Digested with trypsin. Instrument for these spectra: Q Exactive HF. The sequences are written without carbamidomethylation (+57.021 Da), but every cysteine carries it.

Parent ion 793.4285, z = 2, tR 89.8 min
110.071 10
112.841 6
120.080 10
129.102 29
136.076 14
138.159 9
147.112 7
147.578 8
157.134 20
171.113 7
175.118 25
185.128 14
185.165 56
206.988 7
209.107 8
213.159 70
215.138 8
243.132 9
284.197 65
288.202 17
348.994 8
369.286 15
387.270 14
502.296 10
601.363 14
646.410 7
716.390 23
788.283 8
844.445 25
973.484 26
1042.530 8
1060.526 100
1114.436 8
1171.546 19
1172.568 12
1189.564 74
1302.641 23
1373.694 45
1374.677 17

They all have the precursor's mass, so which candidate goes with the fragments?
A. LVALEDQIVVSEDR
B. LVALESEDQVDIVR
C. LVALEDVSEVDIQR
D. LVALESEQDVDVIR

D, that is, LVALESEQDVDVIR. Match counts for b and y ions: 7 for A, 12 for B, 7 for C and 14 for D.

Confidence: 99%
What each peak is: y9 at 1060.526, y10 at 1189.564, b2 at 213.159, b3 at 284.197, a2 at 185.165, y12 at 1373.694, y8 at 973.484, y1 at 175.118, y7 at 844.445, y11 at 1302.641, y6 at 716.390, internal-AL-CO at 157.134, y10-H2O at 1171.546, y2 at 288.202, internal-AL at 185.128, y3 at 387.270, y5 at 601.363, y4 at 502.296, internal-LE at 243.132, internal-LE-CO at 215.138, internal-VA at 171.113